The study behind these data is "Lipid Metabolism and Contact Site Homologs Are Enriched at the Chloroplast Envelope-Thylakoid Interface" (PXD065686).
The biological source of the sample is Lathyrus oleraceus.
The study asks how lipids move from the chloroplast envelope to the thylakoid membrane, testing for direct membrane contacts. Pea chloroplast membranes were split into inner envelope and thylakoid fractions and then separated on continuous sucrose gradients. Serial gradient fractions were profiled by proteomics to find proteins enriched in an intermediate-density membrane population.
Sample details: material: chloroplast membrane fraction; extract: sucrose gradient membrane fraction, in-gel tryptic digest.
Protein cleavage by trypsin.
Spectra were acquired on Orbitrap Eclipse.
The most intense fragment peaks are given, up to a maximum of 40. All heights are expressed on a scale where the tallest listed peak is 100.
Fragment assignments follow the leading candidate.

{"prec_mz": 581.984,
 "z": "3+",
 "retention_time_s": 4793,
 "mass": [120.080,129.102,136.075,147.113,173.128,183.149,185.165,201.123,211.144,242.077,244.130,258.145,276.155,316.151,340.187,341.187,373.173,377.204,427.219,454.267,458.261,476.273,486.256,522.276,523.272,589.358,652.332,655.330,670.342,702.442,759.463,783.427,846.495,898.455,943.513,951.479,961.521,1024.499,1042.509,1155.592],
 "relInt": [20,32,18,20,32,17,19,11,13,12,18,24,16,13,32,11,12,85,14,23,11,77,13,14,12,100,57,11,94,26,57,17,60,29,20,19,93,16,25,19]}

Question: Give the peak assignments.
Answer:
m/z 147.113: y1
m/z 276.155: y2
m/z 377.204: y3
m/z 476.273: y4
m/z 589.358: y5
m/z 702.442: y6
m/z 759.463: y7
m/z 846.495: y8
m/z 961.521: y9
m/z 244.130: b2
m/z 341.187: b3
m/z 454.267: b4
m/z 670.342: b6
m/z 783.427: b7
m/z 898.455: b8
m/z 1042.509: b10
m/z 1155.592: b11
m/z 129.102: y1-H2O
m/z 258.145: y2-H2O
m/z 458.261: y4-H2O
m/z 943.513: y9-H2O
m/z 652.332: b6-H2O
m/z 1024.499: b10-H2O
m/z 173.128: internal SI-CO
m/z 183.149: internal PL-CO
m/z 201.123: internal SI
m/z 211.144: internal PL
m/z 316.151: internal SID
m/z 340.187: internal PLE
m/z 373.173: internal IDSG
m/z 427.219: internal PLES
m/z 655.330: internal PLESID

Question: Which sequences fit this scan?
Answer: KDPLESIDSGLLVTEK (99%)

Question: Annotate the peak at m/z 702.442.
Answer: At m/z 702.442: y6, corresponding to the last 6 residues (LLVTEK), charge 1+.

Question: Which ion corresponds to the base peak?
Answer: The peak at m/z 589.358 belongs to y5, i.e. the last 5 residues (LVTEK), charge 1+.

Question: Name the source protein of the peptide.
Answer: Mg-protoporphyrin IX chelatase (ChlI, G9FRT5, Pisum sativum), residues 401 to 416; number of other genes with the same peptide: 1.

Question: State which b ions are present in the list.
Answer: b2, b3, b4, b6, b7, b8, b10 and b11.